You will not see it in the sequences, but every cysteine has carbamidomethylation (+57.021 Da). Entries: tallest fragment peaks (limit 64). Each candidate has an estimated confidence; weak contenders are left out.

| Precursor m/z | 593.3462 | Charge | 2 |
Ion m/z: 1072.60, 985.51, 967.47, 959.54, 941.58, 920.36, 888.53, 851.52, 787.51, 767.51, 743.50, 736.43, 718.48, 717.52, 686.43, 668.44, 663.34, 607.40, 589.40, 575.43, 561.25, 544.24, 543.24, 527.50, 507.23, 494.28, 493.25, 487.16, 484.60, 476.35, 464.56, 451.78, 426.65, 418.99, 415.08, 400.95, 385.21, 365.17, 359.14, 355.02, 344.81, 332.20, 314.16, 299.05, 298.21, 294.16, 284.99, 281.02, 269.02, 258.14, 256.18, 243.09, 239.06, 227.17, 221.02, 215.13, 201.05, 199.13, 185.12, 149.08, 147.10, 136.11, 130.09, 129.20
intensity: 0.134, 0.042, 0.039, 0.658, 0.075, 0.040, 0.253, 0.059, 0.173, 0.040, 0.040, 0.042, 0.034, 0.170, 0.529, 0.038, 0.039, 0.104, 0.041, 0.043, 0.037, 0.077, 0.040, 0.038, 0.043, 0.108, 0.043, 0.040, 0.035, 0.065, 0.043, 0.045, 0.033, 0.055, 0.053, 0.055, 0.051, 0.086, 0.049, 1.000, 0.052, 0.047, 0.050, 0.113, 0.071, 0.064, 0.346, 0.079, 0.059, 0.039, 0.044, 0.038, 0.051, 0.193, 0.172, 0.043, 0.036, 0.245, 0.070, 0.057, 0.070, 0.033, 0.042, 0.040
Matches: {"ILATTPSAVFR[Label:13C(6)15N(4)]": "firm"}
Elemental formula: C48[13C]6H90N10[15N]4O15
Monoisotopic mass: 1184.6793 Da
Precursor mass error: -1.2 ppm
Intensity explained: 39%
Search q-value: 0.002
Precursor neutral mass: 1184.678 Da
Peaks accounted for:
185.12	y(1)
332.20	y(2)
589.40	y(5)
686.43	y(6)
787.51	y(7)
888.53	y(8)
959.54	y(9)
1072.60	y(10)
227.17	b(2)
298.21	b(3)
314.16	y(2)-H2O
668.44	y(6)-H2O
941.58	y(9)-H2O
199.13	a(2)

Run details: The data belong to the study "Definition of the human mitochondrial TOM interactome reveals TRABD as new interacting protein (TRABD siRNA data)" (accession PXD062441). Species sampled: Homo sapiens. SILAC-labelled HEK293 Flp-In T-REx cells, siRNA knockdown for 72 h, equal lysate amounts mixed, urea lysis, reduction/alkylation, tryptic in-solution digestion; Vanquish Neo UHPLC coupled to Orbitrap Ascend Tribrid. Sample conditions: strain: HEK293 Flp-In T-REx; material: whole cell lysate; medium: SILAC DMEM high glucose with 10% dialyzed FBS; time: 72 h after siRNA transfection; silac mix: TRABD siRNA versus non-targeting siRNA. Protease: trypsin. Mass spectrometer: Orbitrap Ascend. Fragmentation method: HCD. Fragment tolerance: 0.5 m/z.